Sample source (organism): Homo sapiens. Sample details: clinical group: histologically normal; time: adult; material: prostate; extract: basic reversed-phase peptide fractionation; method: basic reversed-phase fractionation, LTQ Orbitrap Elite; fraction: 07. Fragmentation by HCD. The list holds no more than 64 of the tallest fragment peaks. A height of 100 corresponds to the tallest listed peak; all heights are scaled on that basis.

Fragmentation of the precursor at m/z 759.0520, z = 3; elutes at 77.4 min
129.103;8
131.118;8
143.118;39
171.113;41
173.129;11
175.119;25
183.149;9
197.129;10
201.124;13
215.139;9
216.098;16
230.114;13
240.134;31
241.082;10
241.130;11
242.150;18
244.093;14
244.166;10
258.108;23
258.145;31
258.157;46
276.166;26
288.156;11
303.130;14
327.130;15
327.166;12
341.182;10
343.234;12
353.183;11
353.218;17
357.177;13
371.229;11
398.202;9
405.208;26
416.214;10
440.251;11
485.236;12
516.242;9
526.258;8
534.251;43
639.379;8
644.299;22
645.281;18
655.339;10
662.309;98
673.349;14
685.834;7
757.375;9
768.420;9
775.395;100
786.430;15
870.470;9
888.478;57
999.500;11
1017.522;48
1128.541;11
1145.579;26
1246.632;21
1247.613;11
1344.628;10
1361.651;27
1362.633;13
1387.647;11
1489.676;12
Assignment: VASLSSQLQDTQELLQEETR
ID confidence: near certain
Modifications: none
Theoretical neutral mass: 2274.1339 Da
Error: +0.1 ppm
Measured neutral mass: 2274.134 Da
Order not shown by the fragments: V1-A2, S5-Q7
Peak annotations: 143.118 -> a(2), 171.113 -> b(2), 173.129 -> int SL-CO, 175.119 -> y(1), 201.124 -> int SL, 216.098 -> int SQ, 230.114 -> int TQ, 240.134 -> b(3)-H2O, 242.150 -> int QL, 244.093 -> int QD, 258.108 -> int QE, 258.145 -> b(3), 258.157 -> y(2)-H2O, 276.166 -> y(2), 288.156 -> int SLS, 303.130 -> int SSQ, 343.234 -> a(4), 353.218 -> b(4)-H2O, 357.177 -> int LQD, 371.229 -> b(4), 405.208 -> y(3), 416.214 -> int LSSQ, 440.251 -> b(5)-H2O, 485.236 -> int QLQD, 516.242 -> y(4)-H2O, 534.251 -> y(4), 644.299 -> y(5)-H2O, 645.281 -> y(5)-NH3, 655.339 -> b(7)-H2O, 662.309 -> y(5), 673.349 -> b(7), 768.420 -> b(8)-H2O, 775.395 -> y(6), 786.430 -> b(8), 870.470 -> y(7)-H2O, 888.478 -> y(7), 999.500 -> y(8)-H2O, 1017.522 -> y(8), 1145.579 -> y(9), 1246.632 -> y(10), 1344.628 -> y(11)-NH3, 1361.651 -> y(11)